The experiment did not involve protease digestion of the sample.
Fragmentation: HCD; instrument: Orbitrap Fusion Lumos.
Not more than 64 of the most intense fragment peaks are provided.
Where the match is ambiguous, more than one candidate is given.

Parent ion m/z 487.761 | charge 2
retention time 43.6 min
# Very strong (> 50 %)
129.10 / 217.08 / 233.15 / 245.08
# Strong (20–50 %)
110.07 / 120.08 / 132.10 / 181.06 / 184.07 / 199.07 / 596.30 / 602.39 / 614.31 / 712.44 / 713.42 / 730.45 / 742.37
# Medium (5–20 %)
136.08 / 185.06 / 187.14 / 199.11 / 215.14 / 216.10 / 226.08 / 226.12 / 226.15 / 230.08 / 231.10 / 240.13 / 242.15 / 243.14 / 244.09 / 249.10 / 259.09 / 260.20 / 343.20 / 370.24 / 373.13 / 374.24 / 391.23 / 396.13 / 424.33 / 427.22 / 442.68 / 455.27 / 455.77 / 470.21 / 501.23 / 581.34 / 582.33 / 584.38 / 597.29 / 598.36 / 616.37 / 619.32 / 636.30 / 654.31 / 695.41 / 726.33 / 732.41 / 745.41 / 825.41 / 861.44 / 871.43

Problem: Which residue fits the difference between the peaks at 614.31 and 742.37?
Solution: Measured gap 128.06 versus residue mass 128.06: a match to glutamine (Q).

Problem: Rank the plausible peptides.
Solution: DEQKLQTL, probability 99%

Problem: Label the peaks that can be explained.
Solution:
* 132.10 = y1
* 215.14 = y2-H2O
* 217.08 = a2
* 233.15 = y2
* 242.15 = int LQ
* 245.08 = b2
* 343.20 = y3-H2O
* 370.24 = int QKL
* 373.13 = b3
* 501.23 = b4
* 584.38 = y5-H2O
* 596.30 = b5-H2O
* 597.29 = b5-NH3
* 602.39 = y5
* 614.31 = b5
* 712.44 = y6-H2O
* 713.42 = y6-NH3
* 730.45 = y6
* 742.37 = b6
* 825.41 = b7-H2O

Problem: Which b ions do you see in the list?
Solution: b2, b3, b4, b5 and b6.

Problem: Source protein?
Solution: EH domain-binding protein 1 (EHBP1, Q8NDI1), residues 719 to 726.

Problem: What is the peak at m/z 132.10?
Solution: That peak, m/z 132.10, is y1: the last residue (L), charge 1+.

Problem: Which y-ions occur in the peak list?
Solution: y1, y2, y5 and y6.